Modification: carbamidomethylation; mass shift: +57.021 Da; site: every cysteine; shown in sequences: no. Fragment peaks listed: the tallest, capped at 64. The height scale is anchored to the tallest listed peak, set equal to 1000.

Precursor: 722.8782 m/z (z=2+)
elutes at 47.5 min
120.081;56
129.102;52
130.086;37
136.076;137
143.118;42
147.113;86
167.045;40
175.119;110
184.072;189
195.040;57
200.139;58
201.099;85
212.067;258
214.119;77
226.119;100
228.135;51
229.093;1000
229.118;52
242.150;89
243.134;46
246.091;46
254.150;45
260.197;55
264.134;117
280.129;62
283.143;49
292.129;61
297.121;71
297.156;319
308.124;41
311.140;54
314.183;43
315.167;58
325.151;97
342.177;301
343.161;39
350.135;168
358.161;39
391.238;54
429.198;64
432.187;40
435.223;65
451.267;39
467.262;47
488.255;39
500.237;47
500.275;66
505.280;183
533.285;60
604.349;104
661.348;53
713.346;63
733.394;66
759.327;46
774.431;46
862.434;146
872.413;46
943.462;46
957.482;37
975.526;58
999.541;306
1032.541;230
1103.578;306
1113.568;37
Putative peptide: NNIAGIEEVNMIK (high, 99%)
Mods: none; Chemical formula: C61H105N17O21S; Calculated monoisotopic mass: 1443.7392 Da; Precursor mass error: +1.9 ppm; Explained intensity: 57%; Backbone bonds with an ion: 11 of 12; Measured neutral mass: 1443.742 Da
Identified fragments: y1 (147.113), y2 (260.197), y3 (391.238), y4 (505.280), y5 (604.349), y6 (733.394), y7 (862.434), y8 (975.526), y9 (1032.541), y10 (1103.578), b2 (229.093), b3 (342.177), y1-18 (129.102), y1-17 (130.086), b2-17 (212.067), b3-17 (325.151), a2 (201.099), a3 (314.183), int. NI-28 (200.139), int. VN (214.119), int. NI (228.135), int. EV (229.118), int. IAG (242.150), int. IE (243.134), int. NM (246.091), int. EVN (343.161), int. EEV (358.161), int. GIEE (429.198)

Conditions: In terms of species, the sample is from Homo sapiens. Sample details: clinical group: histologically normal; time: adult; material: monocytes; extract: basic reversed-phase peptide fractionation; method: basic reversed-phase fractionation, LTQ Orbitrap Elite; fraction: 06. The experiment used HCD for fragmentation.